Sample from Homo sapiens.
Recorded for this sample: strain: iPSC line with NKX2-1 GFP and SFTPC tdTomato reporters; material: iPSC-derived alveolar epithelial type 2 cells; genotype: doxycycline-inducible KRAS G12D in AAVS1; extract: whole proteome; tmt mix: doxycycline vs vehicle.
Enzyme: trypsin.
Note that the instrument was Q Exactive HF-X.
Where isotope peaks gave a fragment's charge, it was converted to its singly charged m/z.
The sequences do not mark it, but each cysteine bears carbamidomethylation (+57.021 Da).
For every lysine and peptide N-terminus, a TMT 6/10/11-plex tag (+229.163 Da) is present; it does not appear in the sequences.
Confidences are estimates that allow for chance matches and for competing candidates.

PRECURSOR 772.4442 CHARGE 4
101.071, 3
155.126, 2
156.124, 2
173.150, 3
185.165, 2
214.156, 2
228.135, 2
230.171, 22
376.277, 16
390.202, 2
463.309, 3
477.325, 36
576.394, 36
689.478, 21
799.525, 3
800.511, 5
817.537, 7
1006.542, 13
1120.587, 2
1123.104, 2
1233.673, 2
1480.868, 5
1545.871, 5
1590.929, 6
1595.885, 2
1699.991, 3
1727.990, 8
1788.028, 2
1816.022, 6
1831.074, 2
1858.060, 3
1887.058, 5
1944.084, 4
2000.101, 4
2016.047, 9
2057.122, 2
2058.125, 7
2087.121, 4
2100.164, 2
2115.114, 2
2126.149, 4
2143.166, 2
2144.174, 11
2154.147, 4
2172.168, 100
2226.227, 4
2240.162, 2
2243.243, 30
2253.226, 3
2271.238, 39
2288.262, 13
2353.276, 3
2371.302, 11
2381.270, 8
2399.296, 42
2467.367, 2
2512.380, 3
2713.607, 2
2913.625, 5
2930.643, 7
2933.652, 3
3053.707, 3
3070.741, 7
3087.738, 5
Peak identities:
m/z 376.277: y1
m/z 477.325: y2
m/z 576.394: y3
m/z 689.478: y4
m/z 817.537: y5
m/z 390.202: b1
m/z 1006.542: b5
m/z 1120.587: b6
m/z 1233.673: b7
m/z 1590.929: b8
m/z 1727.990: b9
m/z 2000.101: b13
m/z 2057.122: b14
m/z 799.525: y5-H2O
m/z 800.511: y5-NH3
m/z 2154.147: b15-NH3
m/z 2253.226: b16-NH3
m/z 2381.270: b17-NH3
m/z 1699.991: a9
m/z 101.071: imm Q
m/z 230.171: tag ion
Proposed peptide: CGSKDNIKHSAGGGNVQIVTK
Estimated confidence: 0.99
Precursor mass error: -0.0 ppm
Bonds covered: 13 of 20
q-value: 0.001
Organism: Homo sapiens